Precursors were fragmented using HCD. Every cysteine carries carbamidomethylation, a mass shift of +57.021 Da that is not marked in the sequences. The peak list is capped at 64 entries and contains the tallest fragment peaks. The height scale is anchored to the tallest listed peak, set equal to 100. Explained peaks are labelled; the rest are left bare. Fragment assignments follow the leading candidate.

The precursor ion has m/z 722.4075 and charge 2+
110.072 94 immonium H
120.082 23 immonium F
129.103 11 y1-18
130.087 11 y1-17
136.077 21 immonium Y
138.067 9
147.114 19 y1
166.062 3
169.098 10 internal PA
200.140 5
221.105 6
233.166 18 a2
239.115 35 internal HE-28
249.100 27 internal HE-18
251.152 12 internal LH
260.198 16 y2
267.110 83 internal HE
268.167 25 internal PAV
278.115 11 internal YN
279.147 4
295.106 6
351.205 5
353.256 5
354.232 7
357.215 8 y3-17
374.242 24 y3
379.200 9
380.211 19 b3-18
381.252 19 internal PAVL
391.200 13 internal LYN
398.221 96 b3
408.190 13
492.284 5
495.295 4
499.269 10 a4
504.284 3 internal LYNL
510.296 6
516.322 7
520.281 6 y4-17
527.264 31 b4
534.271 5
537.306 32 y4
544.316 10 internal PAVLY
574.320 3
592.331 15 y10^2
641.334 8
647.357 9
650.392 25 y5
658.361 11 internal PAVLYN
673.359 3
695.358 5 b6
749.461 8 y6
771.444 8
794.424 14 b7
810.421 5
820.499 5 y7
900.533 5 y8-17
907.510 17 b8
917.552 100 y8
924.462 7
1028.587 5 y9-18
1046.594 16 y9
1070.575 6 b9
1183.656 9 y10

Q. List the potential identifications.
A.
1. FLHEPAVLYNLK (confident, 99%)

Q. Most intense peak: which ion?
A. That's y8 at m/z 917.552, in other words the last 8 residues (PAVLYNLK), charge 1+.

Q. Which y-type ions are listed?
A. y1, y2, y3, y4, y5, y6, y7, y8, y9 and y10.

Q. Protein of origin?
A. Myosin-7 (MYH7, P12883), residues 95 to 106.